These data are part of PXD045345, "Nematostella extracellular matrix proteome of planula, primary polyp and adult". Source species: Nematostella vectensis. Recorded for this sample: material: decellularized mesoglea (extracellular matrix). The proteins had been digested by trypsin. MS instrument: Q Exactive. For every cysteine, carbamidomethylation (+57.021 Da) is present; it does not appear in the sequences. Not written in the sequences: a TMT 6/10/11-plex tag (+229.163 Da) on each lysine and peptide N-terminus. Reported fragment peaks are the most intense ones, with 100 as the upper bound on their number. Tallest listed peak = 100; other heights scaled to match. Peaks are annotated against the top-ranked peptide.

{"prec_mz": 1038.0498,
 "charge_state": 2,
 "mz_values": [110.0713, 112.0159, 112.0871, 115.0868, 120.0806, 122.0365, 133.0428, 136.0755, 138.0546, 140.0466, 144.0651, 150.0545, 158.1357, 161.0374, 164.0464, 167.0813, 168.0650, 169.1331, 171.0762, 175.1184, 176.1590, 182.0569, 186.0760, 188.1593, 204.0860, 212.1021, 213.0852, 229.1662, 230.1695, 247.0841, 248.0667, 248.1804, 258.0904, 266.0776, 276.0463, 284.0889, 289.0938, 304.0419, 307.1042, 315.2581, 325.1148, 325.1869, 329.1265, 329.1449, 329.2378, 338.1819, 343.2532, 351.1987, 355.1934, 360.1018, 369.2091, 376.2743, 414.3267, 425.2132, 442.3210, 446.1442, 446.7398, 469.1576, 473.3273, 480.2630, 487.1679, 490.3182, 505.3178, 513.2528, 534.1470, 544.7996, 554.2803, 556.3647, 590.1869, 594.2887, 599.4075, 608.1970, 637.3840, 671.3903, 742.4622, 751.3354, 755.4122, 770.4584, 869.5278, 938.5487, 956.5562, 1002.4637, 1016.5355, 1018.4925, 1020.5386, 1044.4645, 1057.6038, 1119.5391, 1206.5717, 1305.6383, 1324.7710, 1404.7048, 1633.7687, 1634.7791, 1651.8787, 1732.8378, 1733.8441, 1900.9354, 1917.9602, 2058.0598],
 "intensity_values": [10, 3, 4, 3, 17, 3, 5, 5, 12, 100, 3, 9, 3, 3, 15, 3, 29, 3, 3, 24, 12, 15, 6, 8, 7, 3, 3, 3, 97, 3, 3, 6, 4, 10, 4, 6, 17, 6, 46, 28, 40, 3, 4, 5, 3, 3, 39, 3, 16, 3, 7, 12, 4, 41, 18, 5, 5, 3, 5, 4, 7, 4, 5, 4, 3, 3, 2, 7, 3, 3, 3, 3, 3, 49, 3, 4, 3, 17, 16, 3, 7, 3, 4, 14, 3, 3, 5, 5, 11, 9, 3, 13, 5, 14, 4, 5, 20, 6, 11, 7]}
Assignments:
* 175.1184 = y1 +R
* 338.1819 = y2 +Y
* 425.2132 = y3 +S
* 751.3354 = y7
* 1018.4925 = y10 +PGL
* 1119.5391 = y11 +T
* 1206.5717 = y12 +S
* 1305.6383 = y13 +V
* 1404.7048 = y14 +V
* 1633.7687 = y16 +ND
* 1732.8378 = y17 +V
* 343.2532 = b1 +I
* 442.3210 = b2 +V
* 556.3647 = b3 +N
* 671.3903 = b4 +D
* 770.4584 = b5 +V
* 869.5278 = b6 +V
* 956.5562 = b7 +S
* 1057.6038 = b8 +T
* 1324.7710 = b11 +PGL
* 938.5487 = b7-H2O
* 315.2581 = a1
* 414.3267 = a2
* 742.4622 = a5
* 212.1021 = int GGP
* 325.1869 = int PGLG
* 329.1449 = int VND
* 369.2091 = int TPGL
* 112.0871 = immonium R-NH3
* 136.0755 = immonium Y
* 230.1695 = whole tag
Rank 1: IVNDVVSTPGLGGPDSYR
Estimated confidence: 99%
Mods: only the fixed ones | Mass error: -2.3 ppm | Explained intensity: 43% | Backbone bonds with an ion: 12 of 17 | Species: Nematostella vectensis | Stretches of unproven order: P9-L11, G12-D15